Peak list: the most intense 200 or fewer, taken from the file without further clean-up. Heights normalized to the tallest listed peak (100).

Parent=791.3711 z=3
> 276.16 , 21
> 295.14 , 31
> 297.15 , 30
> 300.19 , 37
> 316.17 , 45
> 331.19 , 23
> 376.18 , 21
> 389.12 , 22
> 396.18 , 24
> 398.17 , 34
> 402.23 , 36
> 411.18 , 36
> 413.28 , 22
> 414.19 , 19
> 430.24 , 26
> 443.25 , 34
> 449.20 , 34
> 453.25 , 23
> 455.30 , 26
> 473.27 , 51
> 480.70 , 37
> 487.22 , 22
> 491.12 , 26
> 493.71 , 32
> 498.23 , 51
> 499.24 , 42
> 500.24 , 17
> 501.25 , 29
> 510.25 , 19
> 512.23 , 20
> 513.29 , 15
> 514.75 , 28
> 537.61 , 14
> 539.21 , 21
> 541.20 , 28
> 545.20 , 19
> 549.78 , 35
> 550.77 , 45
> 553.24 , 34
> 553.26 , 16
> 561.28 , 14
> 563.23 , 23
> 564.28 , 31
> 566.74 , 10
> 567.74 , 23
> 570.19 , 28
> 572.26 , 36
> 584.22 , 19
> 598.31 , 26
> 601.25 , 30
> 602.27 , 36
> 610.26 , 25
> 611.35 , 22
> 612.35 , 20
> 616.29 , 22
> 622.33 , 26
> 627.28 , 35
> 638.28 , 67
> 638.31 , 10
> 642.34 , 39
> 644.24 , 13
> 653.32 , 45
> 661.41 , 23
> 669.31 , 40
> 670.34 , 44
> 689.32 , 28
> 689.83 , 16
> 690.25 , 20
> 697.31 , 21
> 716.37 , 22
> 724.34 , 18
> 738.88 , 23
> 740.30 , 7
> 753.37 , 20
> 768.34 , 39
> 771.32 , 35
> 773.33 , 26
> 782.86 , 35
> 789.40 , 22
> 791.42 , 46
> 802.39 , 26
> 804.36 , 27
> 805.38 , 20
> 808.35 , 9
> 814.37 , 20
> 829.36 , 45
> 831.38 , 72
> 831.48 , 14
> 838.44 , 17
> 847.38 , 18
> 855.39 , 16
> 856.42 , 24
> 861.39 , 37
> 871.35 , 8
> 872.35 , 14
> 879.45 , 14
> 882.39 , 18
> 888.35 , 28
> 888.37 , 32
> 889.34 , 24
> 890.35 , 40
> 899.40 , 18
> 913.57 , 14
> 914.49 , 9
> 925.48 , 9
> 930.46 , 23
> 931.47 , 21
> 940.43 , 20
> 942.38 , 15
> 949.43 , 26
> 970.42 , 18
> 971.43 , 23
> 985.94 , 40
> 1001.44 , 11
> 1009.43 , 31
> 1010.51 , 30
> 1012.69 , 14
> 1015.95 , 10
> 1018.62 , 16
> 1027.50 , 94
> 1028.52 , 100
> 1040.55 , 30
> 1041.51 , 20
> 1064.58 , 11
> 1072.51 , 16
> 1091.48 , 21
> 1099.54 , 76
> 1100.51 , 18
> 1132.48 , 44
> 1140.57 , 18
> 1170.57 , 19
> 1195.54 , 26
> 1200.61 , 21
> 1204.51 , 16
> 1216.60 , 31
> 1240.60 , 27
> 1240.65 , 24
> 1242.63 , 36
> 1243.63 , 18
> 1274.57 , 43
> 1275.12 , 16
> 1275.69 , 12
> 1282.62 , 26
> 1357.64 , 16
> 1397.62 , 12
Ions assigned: 331.19: y3 +PSK, 402.23: y4 +A, 473.27: y5 +A, 831.38: y8 +DEN, 930.46: y9 +V, 1027.50: y10 +P, 549.78: y11^2 +A, 1240.60: y13 +AA, 376.18: b3 +LMM, 773.33: b7, 888.35: b8 +D, 1132.48: b10 +PF, 1274.57: b12 +AA, 814.37: y8-NH3, 889.34: b8 M+1, 931.47: y9 M+1
Peptide matches:
#1 LMMDPNADPFAAAPVDENAAPSK: 99%
Formula: C102H158N26O35S2; Monoisotopic mass: 2371.0824 Da; Precursor error: +3.8 ppm; Matched intensity: 15%; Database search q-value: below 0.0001; Stretches of unproven order: L1-M3, D4-A7, P9-F10, D16-N18, P21-K23

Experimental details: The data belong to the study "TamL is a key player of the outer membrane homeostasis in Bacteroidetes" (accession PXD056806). Sampled organism(s): Flavobacterium johnsoniae. Conditions of this sample: medium: CYE medium. Enzyme: trypsin. Instrument: timsTOF Pro.